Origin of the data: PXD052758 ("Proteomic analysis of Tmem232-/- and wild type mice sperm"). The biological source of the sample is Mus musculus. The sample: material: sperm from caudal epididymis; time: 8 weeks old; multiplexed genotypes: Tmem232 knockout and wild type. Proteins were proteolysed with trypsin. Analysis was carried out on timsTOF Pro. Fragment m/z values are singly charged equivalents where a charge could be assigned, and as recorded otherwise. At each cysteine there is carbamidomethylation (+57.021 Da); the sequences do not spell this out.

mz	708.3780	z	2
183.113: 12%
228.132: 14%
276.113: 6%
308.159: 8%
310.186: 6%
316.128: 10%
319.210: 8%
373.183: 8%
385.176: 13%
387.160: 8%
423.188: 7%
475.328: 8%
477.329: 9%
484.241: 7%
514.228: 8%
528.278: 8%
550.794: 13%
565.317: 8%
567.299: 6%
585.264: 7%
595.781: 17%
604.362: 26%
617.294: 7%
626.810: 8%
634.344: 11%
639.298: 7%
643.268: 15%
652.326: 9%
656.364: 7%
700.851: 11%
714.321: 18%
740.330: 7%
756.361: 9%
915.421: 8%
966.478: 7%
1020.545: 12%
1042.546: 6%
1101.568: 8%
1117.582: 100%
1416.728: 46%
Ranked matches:
1. NLAPTWEELSKK [high]
PTMs: none | Chemical formula: C64H102N16O20 | Monoisotopic mass: 1414.7456 Da | Precursor error: -3.0 ppm | Matched intensity: 33% | Bonds covered: 3 of 11 | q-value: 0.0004 | Species: Mus musculus
Assignments: b2 (228.132), internal-PTWE (514.228), y5 (604.362), b11-NH3++ (626.810), internal-PTWEE (643.268), y9 (1117.582)